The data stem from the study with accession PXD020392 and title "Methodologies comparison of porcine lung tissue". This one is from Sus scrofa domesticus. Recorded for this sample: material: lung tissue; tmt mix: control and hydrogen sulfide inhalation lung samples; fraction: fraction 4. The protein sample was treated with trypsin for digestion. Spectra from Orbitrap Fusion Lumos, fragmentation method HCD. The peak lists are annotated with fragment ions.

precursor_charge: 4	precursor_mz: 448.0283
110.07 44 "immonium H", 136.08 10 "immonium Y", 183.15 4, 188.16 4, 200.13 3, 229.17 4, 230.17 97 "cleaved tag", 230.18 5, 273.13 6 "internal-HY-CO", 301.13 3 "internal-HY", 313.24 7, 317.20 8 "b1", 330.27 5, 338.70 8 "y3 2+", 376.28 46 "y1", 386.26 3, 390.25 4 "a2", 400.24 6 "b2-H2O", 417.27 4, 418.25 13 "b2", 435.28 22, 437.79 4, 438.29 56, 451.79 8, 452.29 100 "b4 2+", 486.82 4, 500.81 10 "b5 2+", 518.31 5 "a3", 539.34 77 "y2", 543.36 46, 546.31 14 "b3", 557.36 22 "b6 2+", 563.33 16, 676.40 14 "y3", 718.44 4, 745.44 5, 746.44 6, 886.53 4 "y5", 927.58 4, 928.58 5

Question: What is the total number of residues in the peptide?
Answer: It contains 9 residues.

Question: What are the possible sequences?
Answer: [TMT6plex]-STQK[TMT6plex]PLHYK[TMT6plex], probability 0.99

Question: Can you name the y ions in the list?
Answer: y1, y2, y3 and y5.

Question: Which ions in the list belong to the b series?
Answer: b1, b2, b3, b4, b5 and b6.

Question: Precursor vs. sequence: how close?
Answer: The m/z should be 448.0289 in theory, so the error is -1.4 ppm.

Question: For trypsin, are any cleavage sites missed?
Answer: There are none.